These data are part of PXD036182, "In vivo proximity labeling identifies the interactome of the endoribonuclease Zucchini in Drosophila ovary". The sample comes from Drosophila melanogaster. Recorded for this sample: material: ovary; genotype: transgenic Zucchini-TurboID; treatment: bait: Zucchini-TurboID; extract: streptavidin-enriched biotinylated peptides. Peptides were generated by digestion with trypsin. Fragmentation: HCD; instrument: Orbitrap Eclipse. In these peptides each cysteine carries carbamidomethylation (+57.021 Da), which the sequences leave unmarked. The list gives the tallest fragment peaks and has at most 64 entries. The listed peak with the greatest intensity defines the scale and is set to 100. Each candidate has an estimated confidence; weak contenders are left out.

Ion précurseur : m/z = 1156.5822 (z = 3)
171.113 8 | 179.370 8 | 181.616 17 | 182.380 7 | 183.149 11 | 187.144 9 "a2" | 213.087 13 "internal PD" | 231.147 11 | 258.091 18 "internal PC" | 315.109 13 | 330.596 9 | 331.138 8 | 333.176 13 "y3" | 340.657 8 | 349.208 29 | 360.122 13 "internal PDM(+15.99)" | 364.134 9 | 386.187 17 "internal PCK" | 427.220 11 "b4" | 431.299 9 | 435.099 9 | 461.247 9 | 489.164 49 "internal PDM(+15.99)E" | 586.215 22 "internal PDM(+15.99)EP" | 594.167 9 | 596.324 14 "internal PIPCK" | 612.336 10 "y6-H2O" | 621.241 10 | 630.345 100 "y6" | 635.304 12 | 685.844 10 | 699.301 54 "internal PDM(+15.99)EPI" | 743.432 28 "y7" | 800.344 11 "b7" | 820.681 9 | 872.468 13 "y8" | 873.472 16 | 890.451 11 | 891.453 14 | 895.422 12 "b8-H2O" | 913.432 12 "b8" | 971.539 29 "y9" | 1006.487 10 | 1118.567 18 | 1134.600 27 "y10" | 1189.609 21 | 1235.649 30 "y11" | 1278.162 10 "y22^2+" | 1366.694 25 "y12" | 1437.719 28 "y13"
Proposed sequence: LTPDM(+15.99)EPIPCKPIFFDLAMTYVELPSLEGK
Assignment confidence: 90%
Mods: oxidation on M5
Chemical formula: C159H247N33O47S3
Explained intensity: 65%
Neutral mass: 3466.725 Da
Order not shown by the fragments: L1-D4, M5-P7, P9-L17, P25-L27, E28-K30